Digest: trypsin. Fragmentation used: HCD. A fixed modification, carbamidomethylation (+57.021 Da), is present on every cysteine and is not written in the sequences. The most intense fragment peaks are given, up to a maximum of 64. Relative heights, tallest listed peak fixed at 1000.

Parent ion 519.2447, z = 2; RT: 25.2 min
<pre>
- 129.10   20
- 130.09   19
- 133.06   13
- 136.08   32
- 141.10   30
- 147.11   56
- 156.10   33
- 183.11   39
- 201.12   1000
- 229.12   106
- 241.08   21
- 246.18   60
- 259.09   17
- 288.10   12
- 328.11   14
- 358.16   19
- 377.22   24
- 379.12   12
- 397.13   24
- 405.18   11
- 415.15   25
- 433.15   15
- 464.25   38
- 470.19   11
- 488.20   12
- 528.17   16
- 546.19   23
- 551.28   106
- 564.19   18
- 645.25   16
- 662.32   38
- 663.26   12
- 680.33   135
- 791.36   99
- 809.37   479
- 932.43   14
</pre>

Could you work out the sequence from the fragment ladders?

The precursor at m/z 519.2447, charge 2+, has a neutral mass of 1036.475 Da.

y ions in order from the C-terminus, measured from water plus a proton (19.018):
y1 147.11: +128.09 = K
y2 246.18: +99.07 = V
y3 377.22: +131.04 = M
y4 464.25: +87.03 = S
y5 551.28: +87.03 = S
y6 680.33: +129.05 = E
y7 809.37: +129.04 = E
Remainder from the last y ion to MH+: 228.11 = possibly D + L/I, or E + V, or M + P

b ions in order from the N-terminus, measured from a proton (1.007):
b2 229.12: +228.11 = possibly D + L/I, or E + V, or M + P
b3 358.16: +129.04 = E

Partial sequence: <228.11>EESSMVK.

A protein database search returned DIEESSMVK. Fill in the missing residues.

- DI: calculated 228.111, observed 228.11
Total: 1036.475 Da calculated, 1036.475 Da from the precursor.

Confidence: confident
What each peak is:
ion	m/z
y(1)-H2O	129.10
y(1)-NH3	130.09
y(1)	147.11
a(2)	201.12
b(2)	229.12
int EE-H2O	241.08
y(2)	246.18
int EE	259.09
b(3)	358.16
y(3)	377.22
int SSMV	405.18
int EESS	433.15
y(4)	464.25
y(5)	551.28
y(6)-H2O	662.32
y(6)	680.33
y(7)-H2O	791.36
y(7)	809.37